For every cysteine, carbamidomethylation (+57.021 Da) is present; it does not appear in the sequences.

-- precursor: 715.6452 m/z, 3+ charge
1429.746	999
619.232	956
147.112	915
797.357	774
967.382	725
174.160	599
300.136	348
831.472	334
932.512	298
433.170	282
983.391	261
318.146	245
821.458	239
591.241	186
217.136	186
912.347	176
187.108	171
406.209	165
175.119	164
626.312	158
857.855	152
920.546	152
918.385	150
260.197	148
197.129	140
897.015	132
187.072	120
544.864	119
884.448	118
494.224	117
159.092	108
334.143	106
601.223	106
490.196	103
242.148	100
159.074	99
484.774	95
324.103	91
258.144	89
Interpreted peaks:
y1 +K	147.112
y3 +CV	406.209
y7	912.347
y8 +A	983.391
y15++	857.855
b2 +VS	187.108
b3 +M	318.146
b3-H2O	300.136
int. PGYD	433.170
int. PGYDG	490.196
Interpretation: VSMIPGYDGEIADEDM[Oxidation]CVK - 0.90
Calculated mass: 2143.9112 Da
Precursor mass error: +1.2 ppm
Matched intensity: 27%
Bond coverage: 7 of 18

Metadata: The sample derives from Caenorhabditis elegans. Experimental condition: material: whole worm lysate, RNA bait pulldown; time: gravid adult; medium: NGM plates with E. coli HB101. Peptides were generated by digestion with trypsin. The mass spectrometer was Q Exactive. Processing: isotope clusters collapsed and converted to charge 1; other peaks left as measured.